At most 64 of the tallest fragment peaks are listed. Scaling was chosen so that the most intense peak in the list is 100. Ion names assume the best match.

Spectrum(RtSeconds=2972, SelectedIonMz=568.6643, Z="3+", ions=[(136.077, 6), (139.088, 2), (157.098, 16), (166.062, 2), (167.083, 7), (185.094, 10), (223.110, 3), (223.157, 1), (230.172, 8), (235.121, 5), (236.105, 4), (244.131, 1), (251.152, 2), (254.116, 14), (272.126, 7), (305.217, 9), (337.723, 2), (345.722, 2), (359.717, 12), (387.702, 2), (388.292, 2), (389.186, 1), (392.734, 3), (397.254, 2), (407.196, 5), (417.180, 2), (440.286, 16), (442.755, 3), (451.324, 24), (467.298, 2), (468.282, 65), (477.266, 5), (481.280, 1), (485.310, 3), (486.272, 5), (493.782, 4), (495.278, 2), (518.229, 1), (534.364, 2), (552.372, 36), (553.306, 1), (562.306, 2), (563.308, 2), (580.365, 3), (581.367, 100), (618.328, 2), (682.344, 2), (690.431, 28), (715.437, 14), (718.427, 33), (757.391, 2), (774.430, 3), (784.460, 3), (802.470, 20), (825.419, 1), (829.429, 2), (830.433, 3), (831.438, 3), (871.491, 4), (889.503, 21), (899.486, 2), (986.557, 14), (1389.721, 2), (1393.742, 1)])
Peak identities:
581.367: b2
468.282: b1
552.372: y2
718.427: b3
690.431: a3
451.324: y1
889.503: y5
802.470: y4
440.286: a1
157.098: internal PS-CO
715.437: y3
986.557: y6
254.116: internal PSS-H2O
359.717: b3++
185.094: internal PS
305.217: intact tag
272.126: internal PSS
167.083: internal PS-H2O
136.077: imm(Y)
235.121: internal HP
486.272: b6-H2O++
493.782: y6++
871.491: y5-H2O
442.755: b5-H2O++
784.460: y4-H2O
392.734: y4-H2O++
251.152: internal LH
534.364: y2-H2O
562.306: y7++
618.328: b8-H2O++
495.278: b6++
223.157: internal LH-CO
553.306: y7-H2O++
Peptide candidates:
1. [+304.2071]-YLHPSSYTK[+304.2071] (confidence 0.99)
Modifications: a TMTpro tag on the N-terminus and a TMTpro tag on K9
Formula: C67[13C]14H124N14[15N]4O21
Monoisotopic mass: 1702.9540 Da
Error: +10.0 ppm
Species: Mus musculus

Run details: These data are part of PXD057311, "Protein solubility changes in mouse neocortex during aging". Species sampled: Mus musculus. Sample details: run type: fraction series; material: neocortex; fraction: basic pH fraction 20. Peptides were produced with trypsin as the protease. The fragmentation method was HCD, and the measurements were made on Orbitrap Exploris 480.